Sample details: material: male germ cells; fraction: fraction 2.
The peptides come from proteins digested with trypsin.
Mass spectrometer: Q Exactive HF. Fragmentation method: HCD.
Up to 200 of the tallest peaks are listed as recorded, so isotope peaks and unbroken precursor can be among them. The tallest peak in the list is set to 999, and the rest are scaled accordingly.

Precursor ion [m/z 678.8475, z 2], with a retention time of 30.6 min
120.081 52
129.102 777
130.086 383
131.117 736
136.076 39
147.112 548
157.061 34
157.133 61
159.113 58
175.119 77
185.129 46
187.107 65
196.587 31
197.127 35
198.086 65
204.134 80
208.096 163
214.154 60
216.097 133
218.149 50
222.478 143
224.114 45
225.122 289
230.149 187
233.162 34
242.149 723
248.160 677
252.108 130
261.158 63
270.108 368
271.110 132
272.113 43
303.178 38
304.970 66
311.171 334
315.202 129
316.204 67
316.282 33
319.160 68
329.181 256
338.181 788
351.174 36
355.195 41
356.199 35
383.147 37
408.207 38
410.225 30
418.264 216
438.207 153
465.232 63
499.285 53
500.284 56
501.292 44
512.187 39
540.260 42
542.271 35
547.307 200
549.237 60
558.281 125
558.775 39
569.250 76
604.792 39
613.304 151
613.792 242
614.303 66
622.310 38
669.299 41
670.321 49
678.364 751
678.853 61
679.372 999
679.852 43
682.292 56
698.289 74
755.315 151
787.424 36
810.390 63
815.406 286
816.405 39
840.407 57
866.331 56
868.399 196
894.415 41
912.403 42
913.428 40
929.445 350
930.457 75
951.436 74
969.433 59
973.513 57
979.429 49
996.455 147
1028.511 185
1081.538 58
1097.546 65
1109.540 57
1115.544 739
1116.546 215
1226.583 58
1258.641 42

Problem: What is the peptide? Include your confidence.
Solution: IQSVNHMEGLTK
Estimated confidence: near certain
Alternatives: none

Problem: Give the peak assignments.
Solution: y1-H2O+ 129.102, y1-NH3+ 130.086, y1+ 147.112, int. SV-CO 159.113, int. SV 187.107, int. QS-H2O 198.086, a2+ 214.154, int. QS 216.097, int. NH-CO 224.114, b2-NH3+ 225.122, y2-H2O+ 230.149, b2+ 242.149, y2+ 248.160, int. NH 252.108, b3-H2O+ 311.171, b3+ 329.181, int. VNH 351.174, int. NHM 383.147, y7++ 408.207, y4+ 418.264, int. SVNH 438.207, y8++ 465.232, int. NHME 512.187, y5+ 547.307, y10++ 558.281, y11-H2O++ 613.304, y11-NH3++ 613.792, y11++ 622.310, precursor++ 678.853, b7+ 810.390, y7+ 815.406, y7+ isotope 816.405, y8+ 929.445, b9-NH3+ 979.429, b9+ 996.455, y9+ 1028.511, a10+ 1081.538, y10-H2O+ 1097.546, b10+ 1109.540, y10+ 1115.544, y10+ isotope 1116.546, y11-NH3+ 1226.583

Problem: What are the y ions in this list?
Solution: y1, y2, y4, y5, y7, y8, y9, y10 and y11.